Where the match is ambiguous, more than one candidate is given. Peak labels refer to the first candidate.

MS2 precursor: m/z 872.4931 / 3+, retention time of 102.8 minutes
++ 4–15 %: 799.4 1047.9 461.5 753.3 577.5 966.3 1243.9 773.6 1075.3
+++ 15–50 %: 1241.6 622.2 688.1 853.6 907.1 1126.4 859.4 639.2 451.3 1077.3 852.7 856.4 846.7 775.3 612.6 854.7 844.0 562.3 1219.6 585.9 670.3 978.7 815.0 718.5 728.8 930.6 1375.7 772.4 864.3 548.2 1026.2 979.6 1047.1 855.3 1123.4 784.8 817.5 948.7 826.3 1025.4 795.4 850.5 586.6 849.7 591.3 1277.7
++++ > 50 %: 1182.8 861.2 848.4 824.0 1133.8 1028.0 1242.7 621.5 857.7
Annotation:
* 562.3 = y5
* 772.4 = y7 +PL
* 1277.7 = y11
* 639.2 = y11^2+
* 688.1 = y12^2+ +P
* 585.9 = b8^2+
* 1241.6 = b9 +A
* 621.5 = b9^2+
* 670.3 = b10^2+ +P
* 718.5 = b11^2+ +P
* 1028.0 = b16^2+
* 978.7 = b16-H3PO4^2+
Sequences that fit:
1. (tmtpro)-RPIPISTTAPPIQS(ph)PLPVIPH	almost certain
Modified residues: a TMTpro tag on the N-terminus and phosphorylation on S14; Chemical formula: C112[13C]7H197N28[15N]2O33P; Calculated monoisotopic mass: 2614.4573 Da; From protein: LIM domain-binding protein 3 (Ldb3, Q9JKS4); Taxon: Mus musculus; Precursor neutral mass: 2614.457 Da

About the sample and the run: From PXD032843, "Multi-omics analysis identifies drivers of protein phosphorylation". In terms of species, the sample is from Mus musculus. Recorded for this sample: strain: Collaborative Cross strains (mixed in multiplex); material: kidney; treatment: fasted 6 hours; extract: Fe-NTA phosphopeptide enrichment; multiplexed samples: male and female mice of 58 Collaborative Cross strains plus pooled reference. Digestion enzyme: trypsin. Fragmentation: CID. Fragments were measured at unit resolution, so match them within 0.5 m/z.